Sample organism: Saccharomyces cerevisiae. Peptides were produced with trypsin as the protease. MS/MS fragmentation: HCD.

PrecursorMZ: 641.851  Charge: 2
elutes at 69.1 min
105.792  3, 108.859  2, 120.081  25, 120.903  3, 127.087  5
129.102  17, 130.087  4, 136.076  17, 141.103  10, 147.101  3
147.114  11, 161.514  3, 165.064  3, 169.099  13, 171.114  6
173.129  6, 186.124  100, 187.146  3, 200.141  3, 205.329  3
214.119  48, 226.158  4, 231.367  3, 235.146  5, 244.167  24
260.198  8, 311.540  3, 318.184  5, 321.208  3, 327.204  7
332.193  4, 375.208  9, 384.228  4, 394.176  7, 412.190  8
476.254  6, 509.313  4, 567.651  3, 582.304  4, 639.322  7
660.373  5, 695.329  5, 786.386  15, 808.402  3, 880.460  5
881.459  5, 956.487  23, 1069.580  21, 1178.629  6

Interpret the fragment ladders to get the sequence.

From precursor m/z 641.851 and charge 2+, the neutral mass comes to 1281.687 Da.

y-ion ladder, read starting at the C-terminus, from H2O plus a proton (19.018):
y1 147.114: +128.096 = K
y2 244.167: +97.053 = P
y3 375.208: +131.041 = M
y4 476.254: +101.046 = T
y5 639.322: +163.068 = Y
y6 786.386: +147.064 = F
y8 956.487: +170.101 = perhaps A + V, or G + L/I (order unknown)
y9 1069.580: +113.093 = L/I
Final y -> MH+: 213.11 = perhaps G + R, or N + V (order unknown)

b ions in order from the N-terminus, measured from a proton (1.007):
b2 214.119: +213.112 = perhaps G + R, or N + V (order unknown)
b3 327.204: +113.085 = L/I
b4 384.228: +57.024 = G

Joining the ladders at b 384.228 and y 786.386: 113.09 = L/I

These singly charged ions give only part of the sequence: {213.112}LGLFYTMPK. Mass does not tell L from I, so L stands for either.

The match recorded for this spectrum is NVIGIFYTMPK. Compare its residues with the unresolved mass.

The gap of 213.112 is NV, calculated 213.111.
Peptide mass: 1281.679 Da (calculated).

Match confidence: secure
Peak annotations: 120.081 = imm. F, 129.102 = y1-H2O, 130.087 = y1-NH3, 136.076 = imm. Y, 147.114 = y1, 171.114 = int. IG, 186.124 = a2, 214.119 = b2, 226.158 = y2-H2O, 244.167 = y2, 318.184 = int. GIF, 327.204 = b3, 375.208 = y3, 384.228 = b4, 394.176 = int. FYT-H2O, 412.190 = int. FYT, 476.254 = y4, 639.322 = y5, 786.386 = y6, 881.459 = y7-H2O, 956.487 = y8, 1069.580 = y9